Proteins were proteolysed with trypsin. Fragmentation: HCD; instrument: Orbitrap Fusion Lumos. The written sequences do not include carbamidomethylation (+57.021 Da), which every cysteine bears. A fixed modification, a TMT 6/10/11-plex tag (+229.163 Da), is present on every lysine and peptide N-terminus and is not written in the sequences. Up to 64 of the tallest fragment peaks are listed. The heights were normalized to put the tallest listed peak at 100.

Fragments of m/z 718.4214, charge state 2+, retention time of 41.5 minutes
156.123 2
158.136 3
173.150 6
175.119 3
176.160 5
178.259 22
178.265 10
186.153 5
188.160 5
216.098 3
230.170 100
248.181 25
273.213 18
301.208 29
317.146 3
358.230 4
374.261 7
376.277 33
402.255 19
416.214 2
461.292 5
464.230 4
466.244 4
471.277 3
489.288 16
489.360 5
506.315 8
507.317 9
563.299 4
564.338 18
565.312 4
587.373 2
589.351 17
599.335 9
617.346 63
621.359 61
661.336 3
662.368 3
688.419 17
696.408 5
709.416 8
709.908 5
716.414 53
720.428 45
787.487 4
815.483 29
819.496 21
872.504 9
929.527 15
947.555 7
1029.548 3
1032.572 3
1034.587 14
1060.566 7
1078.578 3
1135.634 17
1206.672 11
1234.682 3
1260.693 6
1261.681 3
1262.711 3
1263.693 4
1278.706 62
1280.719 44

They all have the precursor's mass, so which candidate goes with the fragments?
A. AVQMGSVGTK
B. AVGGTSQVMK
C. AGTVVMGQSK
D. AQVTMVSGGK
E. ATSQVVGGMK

Result: E, ATSQVVGGMK.

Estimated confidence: near certain, 99%
Ion assignments:
m/z 376.277: y(1) +K
m/z 507.317: y(2) +M
m/z 564.338: y(3) +G
m/z 621.359: y(4) +G
m/z 720.428: y(5) +V
m/z 819.496: y(6) +V
m/z 947.555: y(7) +Q
m/z 1034.587: y(8) +S
m/z 1135.634: y(9) +T
m/z 301.208: b(1) +A
m/z 402.255: b(2) +T
m/z 489.288: b(3) +S
m/z 617.346: b(4) +Q
m/z 716.414: b(5) +V
m/z 815.483: b(6) +V
m/z 872.504: b(7) +G
m/z 929.527: b(8) +G
m/z 1060.566: b(9) +M
m/z 471.277: b(3)-H2O
m/z 599.335: b(4)-H2O
m/z 273.213: a(1)
m/z 374.261: a(2)
m/z 461.292: a(3)
m/z 589.351: a(4)
m/z 688.419: a(5)
m/z 787.487: a(6)
m/z 1032.572: a(9)
m/z 709.416: parent-H2O++
m/z 709.908: parent-NH3++
m/z 216.098: internal SQ
m/z 317.146: internal TSQ
m/z 416.214: internal TSQV
m/z 230.170: intact tag